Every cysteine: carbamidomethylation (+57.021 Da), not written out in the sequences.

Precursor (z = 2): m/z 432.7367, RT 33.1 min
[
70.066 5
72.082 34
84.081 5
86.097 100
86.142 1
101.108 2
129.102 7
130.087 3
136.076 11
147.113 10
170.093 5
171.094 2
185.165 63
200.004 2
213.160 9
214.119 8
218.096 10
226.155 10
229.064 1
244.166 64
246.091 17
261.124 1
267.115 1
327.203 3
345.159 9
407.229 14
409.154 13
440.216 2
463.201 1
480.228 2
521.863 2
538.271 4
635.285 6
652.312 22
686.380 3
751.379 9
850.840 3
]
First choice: LVNMYPK
Conf.: 0.99
Could also be: -
Mods: none | Error: +1.5 ppm | Explained intensity: 95% | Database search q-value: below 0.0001 | Protein match: 4-phosphoerythronate dehydrogenase (pdxB, A0A0B7GX89) | Position in protein: 285-291 | Neutral mass: 863.459 Da | Stretches of unproven order: none
Peak identities:
m/z 70.066: immonium P
m/z 72.082: immonium V
m/z 84.081: immonium K-NH3
m/z 86.097: immonium L/I
m/z 101.108: immonium K
m/z 129.102: y1-H2O
m/z 130.087: y1-NH3
m/z 136.076: immonium Y
m/z 147.113: y1
m/z 185.165: a2
m/z 213.160: b2
m/z 214.119: int. VN
m/z 218.096: int. NM-CO
m/z 226.155: y2-H2O
m/z 244.166: y2
m/z 246.091: int. NM
m/z 261.124: y4-NH3++
m/z 327.203: b3
m/z 345.159: int. VNM
m/z 407.229: y3
m/z 409.154: int. NMY
m/z 538.271: y4
m/z 635.285: y5-NH3
m/z 652.312: y5
m/z 751.379: y6

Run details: Cell pellets lysed in SDS/DTT with heating and sonication, FASP digestion with trypsin, desalted; nanoLC on a 50 cm C18 column with a 90 min gradient; Q Exactive data-dependent top-10 HCD. Conditions of this sample: organism: Treponema phagedenis; material: cell pellet. Digestion of the proteins employed trypsin. For these measurements the instrument was Q Exactive.